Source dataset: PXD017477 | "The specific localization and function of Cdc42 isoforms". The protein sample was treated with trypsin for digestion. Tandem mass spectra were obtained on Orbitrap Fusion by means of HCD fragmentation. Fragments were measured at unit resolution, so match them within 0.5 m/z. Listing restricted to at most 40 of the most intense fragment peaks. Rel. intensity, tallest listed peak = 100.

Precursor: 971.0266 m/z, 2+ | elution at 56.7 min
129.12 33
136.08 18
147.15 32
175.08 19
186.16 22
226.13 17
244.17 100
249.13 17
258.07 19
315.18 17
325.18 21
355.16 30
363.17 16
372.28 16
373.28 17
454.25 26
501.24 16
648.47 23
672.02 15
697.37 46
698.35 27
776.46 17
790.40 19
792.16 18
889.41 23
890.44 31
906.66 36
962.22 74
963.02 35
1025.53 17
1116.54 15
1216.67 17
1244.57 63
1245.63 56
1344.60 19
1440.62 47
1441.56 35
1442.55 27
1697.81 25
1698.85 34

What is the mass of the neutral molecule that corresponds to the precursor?
Multiplying (m/z − 1.00728) by 2 gives a neutral mass of 1940.039 Da.

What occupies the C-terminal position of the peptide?
Lysine, K.

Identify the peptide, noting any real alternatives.
EIRDLYVNIQPVQEPK 0.99

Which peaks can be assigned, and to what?
147.15 (y1); 244.17 (y2); 373.28 (y3); 501.24 (y4); 697.37 (y6); 1698.85 (y14); 906.66 (y15++); 790.40 (b6); 889.41 (b7); 1116.54 (b9); 1244.57 (b10); 1440.62 (b12); 1697.81 (b14); 129.12 (y1-H2O); 226.13 (y2-H2O); 355.16 (y3-H2O); 1216.67 (a10); 962.22 (prec-H2O++); 136.08 (Imm-Y); 698.35 (y6 13C); 1245.63 (b10 13C); 1441.56 (b12 13C)

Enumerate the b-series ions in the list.
b6, b7, b9, b10, b12 and b14.

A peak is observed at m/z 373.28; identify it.
At m/z 373.28 the ion is y3, which denotes the last 3 residues (EPK), charge 1+.